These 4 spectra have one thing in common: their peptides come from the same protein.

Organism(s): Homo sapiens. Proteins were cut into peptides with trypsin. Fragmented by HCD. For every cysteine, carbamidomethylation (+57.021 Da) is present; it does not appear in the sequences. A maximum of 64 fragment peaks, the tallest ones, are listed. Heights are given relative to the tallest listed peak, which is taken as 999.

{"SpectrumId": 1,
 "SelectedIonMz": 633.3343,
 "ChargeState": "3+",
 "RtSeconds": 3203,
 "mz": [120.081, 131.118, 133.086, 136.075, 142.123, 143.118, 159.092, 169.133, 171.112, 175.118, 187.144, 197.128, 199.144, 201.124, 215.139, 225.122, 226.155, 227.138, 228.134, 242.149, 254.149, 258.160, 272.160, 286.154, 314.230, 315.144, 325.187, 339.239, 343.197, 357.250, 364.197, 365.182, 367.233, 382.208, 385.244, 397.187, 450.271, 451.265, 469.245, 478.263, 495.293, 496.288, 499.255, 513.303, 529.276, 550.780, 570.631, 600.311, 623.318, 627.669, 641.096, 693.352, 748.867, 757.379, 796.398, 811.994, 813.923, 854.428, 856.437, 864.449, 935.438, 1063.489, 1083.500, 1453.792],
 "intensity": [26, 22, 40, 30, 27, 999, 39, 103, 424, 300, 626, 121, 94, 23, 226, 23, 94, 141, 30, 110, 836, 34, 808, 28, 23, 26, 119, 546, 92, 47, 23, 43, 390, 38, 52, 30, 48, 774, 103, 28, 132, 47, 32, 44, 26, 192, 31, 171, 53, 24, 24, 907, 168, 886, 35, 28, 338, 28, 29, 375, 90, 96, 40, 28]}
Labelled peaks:
136.075 Imm-Y
143.118 a2
159.092 Imm-W
171.112 b2
175.118 y1
187.144 int(LT-CO)
197.128 int(LT-H2O)
215.139 int(LT)
242.149 int(LQ)
254.149 b3-H2O
258.160 int(WV-CO)
272.160 b3
286.154 int(WV)
315.144 int(QW)
325.187 int(TLQ-H2O)
343.197 int(TLQ)
357.250 a4
367.233 b4-H2O
385.244 b4
451.265 y3
469.245 y8++
495.293 b5-H2O
513.303 b5
529.276 int(TLQW)
550.780 y9++
600.311 y10++
623.318 y5
693.352 y11++
748.867 y12-NH3++
757.379 y12++
813.923 y13++
864.449 y14++
Suggested sequence: GLTLQWVYSARGDYIR
Conf.: near certain

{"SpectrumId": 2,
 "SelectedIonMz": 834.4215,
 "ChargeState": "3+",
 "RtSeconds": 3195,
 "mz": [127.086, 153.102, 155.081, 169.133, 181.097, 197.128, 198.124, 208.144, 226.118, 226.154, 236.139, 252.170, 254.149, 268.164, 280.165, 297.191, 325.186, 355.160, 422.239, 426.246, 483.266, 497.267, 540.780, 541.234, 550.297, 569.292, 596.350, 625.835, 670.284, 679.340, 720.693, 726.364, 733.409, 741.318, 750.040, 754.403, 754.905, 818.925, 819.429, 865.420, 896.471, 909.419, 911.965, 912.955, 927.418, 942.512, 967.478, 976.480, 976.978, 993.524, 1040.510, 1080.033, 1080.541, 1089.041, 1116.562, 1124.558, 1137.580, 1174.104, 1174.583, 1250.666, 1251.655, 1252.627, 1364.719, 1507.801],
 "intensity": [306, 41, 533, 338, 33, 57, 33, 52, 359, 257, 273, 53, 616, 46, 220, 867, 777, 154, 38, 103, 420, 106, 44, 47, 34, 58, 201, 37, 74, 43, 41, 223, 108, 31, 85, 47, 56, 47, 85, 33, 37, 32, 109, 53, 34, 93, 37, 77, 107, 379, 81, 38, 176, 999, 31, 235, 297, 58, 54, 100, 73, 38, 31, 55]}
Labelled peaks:
127.086 a2
155.081 b2
169.133 int(PV-CO)
197.128 int(PV)
198.124 int(PQ-CO)
226.118 int(PQ)
226.154 a3
236.139 b3-H2O
254.149 b3
268.164 int(PVA)
297.191 a4
325.186 b4
355.160 int(PQE)
422.239 b5
426.246 y4
483.266 y5
497.267 y9++
540.780 y10++
550.297 b6
569.292 y11++
596.350 y6
625.835 y12++
670.284 int(PQEWQ[Deamidated])
679.340 b7
733.409 y7
750.040 y21+++
754.403 y15++
754.905 y15++ 13C
818.925 y16++
819.429 y16++ 13C
865.420 b8
896.471 y8
911.965 y17++
967.478 y18-H2O++
976.480 y18++
976.978 y18++ 13C
993.524 y9
1040.510 y19++
1080.033 y20-H2O++
1089.041 y20++
1124.558 y21++
1137.580 y11
1250.666 y12
1507.801 y15
Suggested sequence: GPVAPQEWQ[Deamidated]GSLLGSPYHLGPGPR
Conf.: near certain

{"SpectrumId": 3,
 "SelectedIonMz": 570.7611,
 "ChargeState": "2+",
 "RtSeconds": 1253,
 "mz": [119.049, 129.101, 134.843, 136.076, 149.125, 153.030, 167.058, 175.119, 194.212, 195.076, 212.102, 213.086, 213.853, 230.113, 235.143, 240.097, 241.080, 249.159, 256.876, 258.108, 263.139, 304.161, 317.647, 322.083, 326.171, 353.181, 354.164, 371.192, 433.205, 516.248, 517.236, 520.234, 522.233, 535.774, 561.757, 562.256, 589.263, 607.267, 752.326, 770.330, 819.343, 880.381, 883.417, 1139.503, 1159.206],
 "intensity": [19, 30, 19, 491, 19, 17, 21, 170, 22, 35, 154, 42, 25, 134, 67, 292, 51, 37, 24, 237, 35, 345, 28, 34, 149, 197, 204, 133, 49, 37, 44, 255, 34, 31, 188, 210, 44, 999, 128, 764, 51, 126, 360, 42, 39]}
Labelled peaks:
136.076 Imm-Y
175.119 y1
230.113 a2
240.097 b2-H2O
241.080 b2-NH3
258.108 b2
304.161 y2
353.181 b3-H2O
354.164 b3-NH3
371.192 b3
433.205 y3
516.248 b4-H2O
520.234 y4
561.757 precursor-H2O++
562.256 precursor-H2O++ 13C
607.267 y5
752.326 y6-H2O
770.330 y6
819.343 b7-H2O
883.417 y7
Suggested sequence: QEIYSSEER
Conf.: near certain

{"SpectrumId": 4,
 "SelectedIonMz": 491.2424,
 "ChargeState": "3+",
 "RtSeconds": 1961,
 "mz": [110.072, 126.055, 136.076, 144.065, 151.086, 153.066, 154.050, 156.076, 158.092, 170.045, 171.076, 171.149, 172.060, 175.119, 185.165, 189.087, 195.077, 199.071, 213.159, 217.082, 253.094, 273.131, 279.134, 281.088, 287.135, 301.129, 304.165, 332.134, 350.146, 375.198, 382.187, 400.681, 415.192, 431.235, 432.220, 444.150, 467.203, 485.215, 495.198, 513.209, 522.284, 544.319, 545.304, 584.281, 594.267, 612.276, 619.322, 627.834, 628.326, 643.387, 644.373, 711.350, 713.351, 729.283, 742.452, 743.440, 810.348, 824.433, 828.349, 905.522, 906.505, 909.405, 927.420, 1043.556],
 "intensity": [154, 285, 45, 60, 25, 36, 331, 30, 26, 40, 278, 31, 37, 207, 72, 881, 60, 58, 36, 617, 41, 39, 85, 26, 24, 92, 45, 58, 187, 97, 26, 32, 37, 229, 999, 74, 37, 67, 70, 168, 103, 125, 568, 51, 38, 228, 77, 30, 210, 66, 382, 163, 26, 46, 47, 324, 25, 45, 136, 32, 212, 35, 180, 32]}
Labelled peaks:
110.072 Imm-H
136.076 Imm-Y
158.092 y1-NH3
175.119 y1
185.165 int(VI-CO)
189.087 a2
199.071 b2-H2O
213.159 int(VI)
217.082 b2
253.094 int(DH)
287.135 y2-NH3
301.129 int(HY)
304.165 y2
350.146 int(PDH)
375.198 y3
415.192 y4-NH3
432.220 y4
513.209 int(PDHY)
522.284 y9++
545.304 y5
612.276 int(PDHYV)
619.322 y11-H2O++
628.326 y11++
644.373 y6
711.350 int(PDHYVV)
729.283 b6
743.440 y7
810.348 b7-H2O
828.349 b7
906.505 y8
909.405 b8-H2O
927.420 b8
1043.556 y9
Suggested sequence: SEPDHYVVIGAQ[Deamidated]R
Conf.: near certain

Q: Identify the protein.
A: Transferrin receptor protein 2 (TFR2, Q9UP52).

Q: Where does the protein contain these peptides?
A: GPVAPQEWQGSLLGSPYHLGPGPR (373-396), SEPDHYVVIGAQR (421-433), GLTLQWVYSARGDYIR (668-683), QEIYSSEER (690-698).

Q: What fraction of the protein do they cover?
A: Residue count: 62 covered of 801 total (8%).